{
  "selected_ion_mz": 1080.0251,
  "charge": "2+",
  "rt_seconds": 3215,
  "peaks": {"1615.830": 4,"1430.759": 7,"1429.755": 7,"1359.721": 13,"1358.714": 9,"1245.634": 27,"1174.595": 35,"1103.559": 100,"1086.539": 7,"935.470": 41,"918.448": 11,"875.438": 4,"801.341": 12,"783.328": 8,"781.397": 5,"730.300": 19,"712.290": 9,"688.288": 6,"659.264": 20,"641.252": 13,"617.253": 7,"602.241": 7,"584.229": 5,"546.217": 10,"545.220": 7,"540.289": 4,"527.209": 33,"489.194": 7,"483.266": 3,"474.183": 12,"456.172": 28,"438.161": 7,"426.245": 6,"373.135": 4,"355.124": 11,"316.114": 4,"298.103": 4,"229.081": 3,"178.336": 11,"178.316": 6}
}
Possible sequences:
#1 (ac)-ADSGTAGGAALAAPAPGPGSGGPGPR	99%
Mods: acetylation on the N-terminus; Calculated monoisotopic mass: 2158.0403 Da; Error: -2.2 ppm; Cleavages seen: 17 of 25; Source protein: Protein phosphatase 1 regulatory subunit 14B (PPP1R14B, Q96C90); Taxon: Homo sapiens; Precursor neutral mass: 2158.036 Da; Stretches of unproven order: A1-D2, P14-A15, P16-G17, P18-S20, P23-R26
Annotation:
426.245	y4+
483.266	y5+
540.289	y6+
781.397	y9+
935.470	y11+
1103.559	y13+
1174.595	y14+
1245.634	y15+
1358.714	y16+
1429.755	y17+
229.081	b2+
316.114	b3+
373.135	b4+
474.183	b5+
545.220	b6+
602.241	b7+
659.264	b8+
730.300	b9+
801.341	b10+
918.448	y11-NH3+
1086.539	y13-NH3+
298.103	b3-H2O+
355.124	b4-H2O+
456.172	b5-H2O+
527.209	b6-H2O+
584.229	b7-H2O+
641.252	b8-H2O+
712.290	b9-H2O+
783.328	b10-H2O+
1359.721	y16+ isotope
1430.759	y17+ isotope

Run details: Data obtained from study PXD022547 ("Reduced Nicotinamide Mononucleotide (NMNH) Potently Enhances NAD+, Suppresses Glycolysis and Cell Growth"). The sample was obtained from Homo sapiens. Enzymatic digestion was performed using trypsin. Instrument and fragmentation method: Orbitrap Fusion Lumos, HCD.